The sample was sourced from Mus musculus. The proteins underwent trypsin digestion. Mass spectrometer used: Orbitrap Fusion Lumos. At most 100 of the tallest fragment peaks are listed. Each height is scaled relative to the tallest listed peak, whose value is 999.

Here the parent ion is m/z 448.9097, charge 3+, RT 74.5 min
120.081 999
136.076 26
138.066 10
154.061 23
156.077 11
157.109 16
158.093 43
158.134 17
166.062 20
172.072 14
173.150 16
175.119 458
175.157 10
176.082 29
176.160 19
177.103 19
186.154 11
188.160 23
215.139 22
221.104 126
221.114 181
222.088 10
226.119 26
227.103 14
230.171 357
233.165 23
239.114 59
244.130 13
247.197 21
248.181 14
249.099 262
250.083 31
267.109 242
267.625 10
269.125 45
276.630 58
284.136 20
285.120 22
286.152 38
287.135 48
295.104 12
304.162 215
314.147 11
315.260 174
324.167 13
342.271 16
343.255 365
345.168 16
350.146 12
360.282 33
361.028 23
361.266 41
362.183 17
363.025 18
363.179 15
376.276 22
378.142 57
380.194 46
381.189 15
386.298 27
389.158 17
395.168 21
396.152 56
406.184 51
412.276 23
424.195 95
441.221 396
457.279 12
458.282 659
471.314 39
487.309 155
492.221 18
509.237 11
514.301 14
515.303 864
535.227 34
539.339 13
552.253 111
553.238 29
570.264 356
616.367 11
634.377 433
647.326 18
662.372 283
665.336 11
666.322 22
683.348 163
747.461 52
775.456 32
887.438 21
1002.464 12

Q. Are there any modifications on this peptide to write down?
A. Yes, it has a TMT 6/10/11-plex tag on the N-terminus and deamidation on N2.

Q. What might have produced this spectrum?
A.
1. [TMT6plex]-LN[Deamidated]GFLEHER (firm, 99%)

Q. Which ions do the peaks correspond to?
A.
- y1, 175.119
- y2, 304.162
- y3, 441.221
- y3²⁺, 221.114
- y4, 570.264
- y5, 683.348
- y7, 887.438
- y8, 1002.464
- b1, 343.255
- b2, 458.282
- b3, 515.303
- b4, 662.372
- b5, 775.456
- y1-H2O, 157.109
- y1-NH3, 158.093
- y2-H2O, 286.152
- y2-NH3, 287.135
- y3-NH3, 424.195
- y4-H2O, 552.253
- y4-NH3, 553.238
- y4-H2O²⁺, 276.630
- y5-H2O, 665.336
- y5-NH3, 666.322
- a1, 315.260
- a3, 487.309
- a4, 634.377
- a5, 747.461
- int. EH-CO, 239.114
- int. EH-H2O, 249.099
- int. EH, 267.109
- int. LEH-H2O, 362.183
- int. EHE-H2O, 378.142
- int. LEH, 380.194
- int. EHE, 396.152
- int. LEHE, 509.237
- Imm-F, 120.081
- tag ion, 230.171

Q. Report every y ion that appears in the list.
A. y1, y2, y3, y4, y5, y7 and y8.

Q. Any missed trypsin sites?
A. Missed cleavages: none.

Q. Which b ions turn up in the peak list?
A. b1, b2, b3, b4 and b5.